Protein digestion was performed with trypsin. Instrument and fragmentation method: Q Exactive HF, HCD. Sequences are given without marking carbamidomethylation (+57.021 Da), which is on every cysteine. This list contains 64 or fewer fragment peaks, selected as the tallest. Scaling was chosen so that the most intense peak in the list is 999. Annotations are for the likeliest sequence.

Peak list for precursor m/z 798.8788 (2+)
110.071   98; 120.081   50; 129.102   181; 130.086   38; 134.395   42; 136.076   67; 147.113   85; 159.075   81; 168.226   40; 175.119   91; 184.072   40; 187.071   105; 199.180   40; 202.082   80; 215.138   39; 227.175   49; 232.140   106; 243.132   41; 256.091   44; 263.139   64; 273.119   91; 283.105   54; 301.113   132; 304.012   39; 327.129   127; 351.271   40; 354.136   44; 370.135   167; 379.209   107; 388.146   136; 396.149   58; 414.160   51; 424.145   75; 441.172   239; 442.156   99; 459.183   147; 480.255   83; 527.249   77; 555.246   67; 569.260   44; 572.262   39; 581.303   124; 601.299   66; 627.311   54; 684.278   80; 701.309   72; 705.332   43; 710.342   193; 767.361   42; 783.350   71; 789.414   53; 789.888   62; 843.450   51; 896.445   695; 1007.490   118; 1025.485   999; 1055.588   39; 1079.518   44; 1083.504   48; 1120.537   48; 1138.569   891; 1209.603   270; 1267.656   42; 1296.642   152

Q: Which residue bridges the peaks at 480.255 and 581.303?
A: Here the gap is 101.048, a match for threonine (T) with its residue mass of 101.048.

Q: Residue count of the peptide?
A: Residue count: 15.

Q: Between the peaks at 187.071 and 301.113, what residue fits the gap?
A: The gap comes to 114.042. The residue that fits is asparagine (N), residue mass 114.043.

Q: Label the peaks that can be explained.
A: immonium F at 120.081; a2 at 159.075; y1 at 175.119; internal NS-H2O at 184.072; b2 at 187.071; internal NS at 202.082; internal LE-CO at 215.138; y2 at 232.140; internal LE at 243.132; a3 at 273.119; b3-H2O at 283.105; b3 at 301.113; b4-H2O at 370.135; y3 at 379.209; b4 at 388.146; b5-H2O at 441.172; b5-NH3 at 442.156; b5 at 459.183; y4 at 480.255; b6-NH3 at 555.246; b6 at 572.262; y5 at 581.303; b7-NH3 at 684.278; b7 at 701.309; y6 at 710.342; b8-NH3 at 783.350; y8 at 896.445; y9 at 1025.485; y10 at 1138.569; y11 at 1209.603; y12 at 1296.642

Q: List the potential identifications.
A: DANSALEVSETTFGR, secure, 99%

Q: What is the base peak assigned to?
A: Ion y9 is the peak at m/z 1025.485: the last 9 residues (EVSETTFGR), charge 1+.

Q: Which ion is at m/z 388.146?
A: Peak m/z 388.146 -> b4: the first 4 residues (DANS), charge 1+.

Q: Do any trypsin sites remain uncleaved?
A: Zero missed sites.

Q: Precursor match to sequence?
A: From the calculated m/z, 798.8786, an error of +0.2 ppm follows.